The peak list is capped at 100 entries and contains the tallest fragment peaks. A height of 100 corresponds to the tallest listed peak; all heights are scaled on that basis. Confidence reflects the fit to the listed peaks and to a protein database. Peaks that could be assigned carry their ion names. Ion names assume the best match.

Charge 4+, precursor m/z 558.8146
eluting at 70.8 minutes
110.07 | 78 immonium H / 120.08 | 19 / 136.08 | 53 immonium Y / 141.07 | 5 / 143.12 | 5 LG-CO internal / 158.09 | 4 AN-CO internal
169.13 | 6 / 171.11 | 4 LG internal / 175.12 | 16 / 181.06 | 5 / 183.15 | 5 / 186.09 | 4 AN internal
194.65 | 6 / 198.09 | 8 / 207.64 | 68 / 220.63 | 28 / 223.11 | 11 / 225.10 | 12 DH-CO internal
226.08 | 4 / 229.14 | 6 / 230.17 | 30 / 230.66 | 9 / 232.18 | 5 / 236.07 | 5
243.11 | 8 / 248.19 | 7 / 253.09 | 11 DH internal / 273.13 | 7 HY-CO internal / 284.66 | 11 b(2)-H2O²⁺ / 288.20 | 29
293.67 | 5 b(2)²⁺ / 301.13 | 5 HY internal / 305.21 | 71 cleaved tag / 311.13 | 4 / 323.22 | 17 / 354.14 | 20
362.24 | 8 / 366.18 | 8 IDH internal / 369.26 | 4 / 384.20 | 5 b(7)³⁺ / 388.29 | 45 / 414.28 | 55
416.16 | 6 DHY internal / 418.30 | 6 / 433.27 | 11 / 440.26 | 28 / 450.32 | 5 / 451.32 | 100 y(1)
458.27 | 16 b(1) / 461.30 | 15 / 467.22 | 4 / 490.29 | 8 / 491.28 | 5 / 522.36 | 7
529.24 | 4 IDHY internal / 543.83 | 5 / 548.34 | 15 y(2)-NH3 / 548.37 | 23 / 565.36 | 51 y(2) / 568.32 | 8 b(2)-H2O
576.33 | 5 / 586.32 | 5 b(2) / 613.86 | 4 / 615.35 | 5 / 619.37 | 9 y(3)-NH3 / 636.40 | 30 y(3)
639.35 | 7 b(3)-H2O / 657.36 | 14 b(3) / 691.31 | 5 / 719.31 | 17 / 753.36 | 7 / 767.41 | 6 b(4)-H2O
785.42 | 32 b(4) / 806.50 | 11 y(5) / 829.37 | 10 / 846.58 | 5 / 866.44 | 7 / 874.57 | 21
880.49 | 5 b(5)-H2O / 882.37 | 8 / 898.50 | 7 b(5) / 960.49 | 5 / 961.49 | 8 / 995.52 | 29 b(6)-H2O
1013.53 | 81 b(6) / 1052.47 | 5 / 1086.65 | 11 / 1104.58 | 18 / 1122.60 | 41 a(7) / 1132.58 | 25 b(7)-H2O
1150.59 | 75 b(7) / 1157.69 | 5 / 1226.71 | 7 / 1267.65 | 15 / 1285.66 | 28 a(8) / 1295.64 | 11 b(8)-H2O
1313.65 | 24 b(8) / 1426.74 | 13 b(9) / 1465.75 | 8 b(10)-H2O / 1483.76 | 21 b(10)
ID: (+304.21)-H(+15.99)QAQIDHYLGLANK(+304.21) (probable, 90%)
Error: -0.7 ppm
Intensity explained: 57%
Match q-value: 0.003
Source protein: Reticulon-4 (Rtn4, Q99P72)
Observed mass: 2231.229 Da
Stretches of unproven order: none

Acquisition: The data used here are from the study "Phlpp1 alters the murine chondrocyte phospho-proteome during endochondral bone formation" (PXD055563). Sample: Mus musculus. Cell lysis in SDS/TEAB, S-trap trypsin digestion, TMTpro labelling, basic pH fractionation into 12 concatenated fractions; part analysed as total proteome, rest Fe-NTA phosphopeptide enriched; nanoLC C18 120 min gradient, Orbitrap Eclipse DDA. Conditions of this sample: material: chondrocytes; extract: total protein (unenriched); fraction: 10. Protein digestion was performed with trypsin.